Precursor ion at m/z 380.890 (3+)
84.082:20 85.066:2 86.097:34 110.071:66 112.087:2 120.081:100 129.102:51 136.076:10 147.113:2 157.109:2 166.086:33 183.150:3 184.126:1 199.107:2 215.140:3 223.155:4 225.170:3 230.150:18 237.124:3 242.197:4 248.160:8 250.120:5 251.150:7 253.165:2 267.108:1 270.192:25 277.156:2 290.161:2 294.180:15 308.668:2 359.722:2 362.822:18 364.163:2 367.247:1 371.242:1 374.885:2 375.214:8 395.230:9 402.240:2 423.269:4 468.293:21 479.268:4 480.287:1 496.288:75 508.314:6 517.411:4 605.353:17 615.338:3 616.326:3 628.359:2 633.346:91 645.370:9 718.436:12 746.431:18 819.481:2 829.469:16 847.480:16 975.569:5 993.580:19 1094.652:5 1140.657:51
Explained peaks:
166.086  y1 +F
294.180  y2 +K
395.230  y3 +T
508.314  y4 +I
645.370  y5 +H
270.192  b2 +RL
367.247  b3 +P
184.126  b3 2+
496.288  b4 +E
633.346  b5 +H
746.431  b6 +I
847.480  b7 +T
975.569  b8 +K
277.156  y2-NH3
253.165  b2-NH3
479.268  b4-NH3
615.338  b5-H2O
616.326  b5-NH3
308.668  b5-NH3 2+
829.469  b7-H2O
242.197  a2
468.293  a4
605.353  a5
718.436  a6
819.481  a7
374.885  parent-H2O 3+
375.214  parent-NH3 3+
1140.657  parent
215.140  IT internal
223.155  HI-CO internal
230.150  TK internal
251.150  HI internal
267.108  EH internal
364.163  PEH internal
84.082  imm(K-NH3)
86.097  imm(L/I)
110.071  imm(H)
112.087  imm(R-NH3)
120.081  imm(F)
Proposed sequence: RLPEHITKF
Estimated probability: 0.99
Modifications: none; Intensity explained: 82%; Cleavages seen: 7 of 8; Neutral mass: 1139.648 Da; Order not shown by the fragments: R1-L2

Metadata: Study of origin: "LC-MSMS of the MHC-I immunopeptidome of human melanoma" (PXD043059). Sample organism: Homo sapiens. Sample conditions: extract: MHC class I immunoprecipitated peptides. No enzymatic digestion preceded the measurement of these peptides. Spectra from orbitrap.